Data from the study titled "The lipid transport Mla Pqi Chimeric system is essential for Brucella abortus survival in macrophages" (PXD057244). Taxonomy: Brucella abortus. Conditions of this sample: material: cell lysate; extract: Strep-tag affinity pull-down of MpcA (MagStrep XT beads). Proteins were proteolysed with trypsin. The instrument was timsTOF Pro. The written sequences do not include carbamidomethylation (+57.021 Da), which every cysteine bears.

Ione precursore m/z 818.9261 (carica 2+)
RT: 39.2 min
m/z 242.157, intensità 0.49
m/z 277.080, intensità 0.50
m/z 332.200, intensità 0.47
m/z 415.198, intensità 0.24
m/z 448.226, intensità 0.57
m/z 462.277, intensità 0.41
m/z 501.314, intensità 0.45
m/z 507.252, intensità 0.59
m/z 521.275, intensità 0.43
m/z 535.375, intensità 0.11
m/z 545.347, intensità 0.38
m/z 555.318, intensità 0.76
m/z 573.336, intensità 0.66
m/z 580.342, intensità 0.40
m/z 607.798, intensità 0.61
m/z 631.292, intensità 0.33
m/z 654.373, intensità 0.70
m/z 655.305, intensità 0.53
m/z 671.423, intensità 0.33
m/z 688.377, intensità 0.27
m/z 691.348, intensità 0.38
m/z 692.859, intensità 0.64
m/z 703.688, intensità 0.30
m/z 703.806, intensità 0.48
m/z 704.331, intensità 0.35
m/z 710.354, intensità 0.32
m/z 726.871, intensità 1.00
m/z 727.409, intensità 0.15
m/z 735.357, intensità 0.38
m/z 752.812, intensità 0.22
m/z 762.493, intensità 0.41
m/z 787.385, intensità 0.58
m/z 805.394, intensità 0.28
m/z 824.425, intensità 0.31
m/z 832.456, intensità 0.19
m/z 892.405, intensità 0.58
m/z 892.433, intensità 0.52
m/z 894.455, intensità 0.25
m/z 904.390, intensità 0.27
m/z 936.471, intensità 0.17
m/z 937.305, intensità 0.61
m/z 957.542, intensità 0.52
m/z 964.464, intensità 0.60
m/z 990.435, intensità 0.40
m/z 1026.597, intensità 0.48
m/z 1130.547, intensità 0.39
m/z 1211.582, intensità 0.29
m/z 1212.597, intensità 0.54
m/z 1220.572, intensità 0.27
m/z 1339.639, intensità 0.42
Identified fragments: y_6 (691.348), y_7 (805.394), y_8 (892.433), y_11 (1211.582), y_13 (1339.639), y_14^2 (726.871), b_6 (573.336), b_9 (832.456), y_7-18 (787.385), b_8-18 (727.409), a_6 (545.347)
Top candidate: ALIGAFTASNPTGFNR
Probability: 0.90
Molecular formula: C73H113N21O22
Calculated monoisotopic mass: 1635.8369 Da
Matched intensity: 22%
Bonds covered: 7 of 15
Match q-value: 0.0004
Protein's organism: Brucella abortus
Residues the ladder does not order: A1-L2, G4-A5, T7-A8, P11-R16